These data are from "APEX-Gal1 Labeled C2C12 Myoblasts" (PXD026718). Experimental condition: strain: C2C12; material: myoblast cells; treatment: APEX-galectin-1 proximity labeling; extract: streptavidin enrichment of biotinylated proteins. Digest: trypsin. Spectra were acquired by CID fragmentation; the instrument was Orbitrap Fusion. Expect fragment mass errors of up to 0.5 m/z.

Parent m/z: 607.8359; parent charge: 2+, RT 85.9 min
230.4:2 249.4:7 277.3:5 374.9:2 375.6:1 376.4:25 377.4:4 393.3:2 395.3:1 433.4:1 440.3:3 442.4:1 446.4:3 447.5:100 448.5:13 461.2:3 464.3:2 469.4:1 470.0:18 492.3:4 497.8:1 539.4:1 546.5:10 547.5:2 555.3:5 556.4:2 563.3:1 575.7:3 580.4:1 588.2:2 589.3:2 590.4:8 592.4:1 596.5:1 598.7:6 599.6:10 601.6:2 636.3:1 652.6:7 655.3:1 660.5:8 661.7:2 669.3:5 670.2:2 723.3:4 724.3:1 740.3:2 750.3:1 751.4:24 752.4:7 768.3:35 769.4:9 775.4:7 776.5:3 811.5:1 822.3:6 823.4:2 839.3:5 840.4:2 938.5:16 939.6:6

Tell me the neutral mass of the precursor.
Result 1213.657 Da; calc: (m/z − 1.00728) × 2.

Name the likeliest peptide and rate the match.
  YIYDNVAK[+229.1629] (confidence 0.99)

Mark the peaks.
y1 (376.4), y2 (447.5), y3 (546.5), y4 (660.5), y5 (775.4), y6 (938.5), y6++ (470.0), b2 (277.3), b3 (440.3), b4 (555.3), b5 (669.3), b6 (768.3), b7 (839.3), b6-NH3 (751.4), b7-NH3 (822.3), a6 (740.3), y1 M+1 (377.4), y2 M+1 (448.5), y3 M+1 (547.5), b4 M+1 (556.4), y4 M+1 (661.7), b5 M+1 (670.2), b6-NH3 M+1 (752.4), b6 M+1 (769.4), y5 M+1 (776.5), b7-NH3 M+1 (823.4), b7 M+1 (840.4), y6 M+1 (939.6)

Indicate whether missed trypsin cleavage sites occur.
It has none.